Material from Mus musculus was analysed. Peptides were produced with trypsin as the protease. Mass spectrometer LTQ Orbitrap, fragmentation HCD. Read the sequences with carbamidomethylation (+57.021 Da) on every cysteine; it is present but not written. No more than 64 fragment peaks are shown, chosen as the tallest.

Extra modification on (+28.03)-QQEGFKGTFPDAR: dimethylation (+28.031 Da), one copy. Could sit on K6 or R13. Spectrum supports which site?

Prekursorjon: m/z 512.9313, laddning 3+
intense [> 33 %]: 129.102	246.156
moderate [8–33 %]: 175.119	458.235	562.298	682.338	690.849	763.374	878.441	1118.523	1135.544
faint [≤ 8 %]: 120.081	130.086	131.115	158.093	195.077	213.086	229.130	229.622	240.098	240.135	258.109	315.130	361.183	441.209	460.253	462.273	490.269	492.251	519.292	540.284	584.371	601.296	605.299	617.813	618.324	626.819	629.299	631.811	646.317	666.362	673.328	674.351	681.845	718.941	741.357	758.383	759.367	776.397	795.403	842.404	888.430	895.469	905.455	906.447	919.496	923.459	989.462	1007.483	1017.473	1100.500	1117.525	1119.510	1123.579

(+28.03)-QQEGFK(+28.03)GTFPDAR, modified at K6. Checked against y1 at 175.119, y2 at 246.156 and y7 at 763.374: K6 fits, no fit for R13.

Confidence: highly likely
Peak assignments: 246.156 y2 | 129.102 a1 | 690.849 y12^2 | 175.119 y1 | 763.374 y7 | 562.298 y10^2 | 682.338 y12-17^2 | 458.235 y4 | 626.819 y11^2 | 681.845 b12^2 | 120.081 Imm-F | 229.130 y2-17 | 213.086 internal PD | 158.093 y1-17 | 919.496 y8 | 605.299 y5 | 617.813 y11-18^2 | 441.209 y4-17 | 673.328 b12-17^2 | 646.317 b11^2 | 540.284 b9^2 | 240.098 internal QE-18 | 361.183 y3 | 229.622 y4^2 | 460.253 y8^2 | 258.109 internal QE | 490.269 internal EGFK(+28.03) | 462.273 internal FK(+28.03)GT | 315.130 internal QEG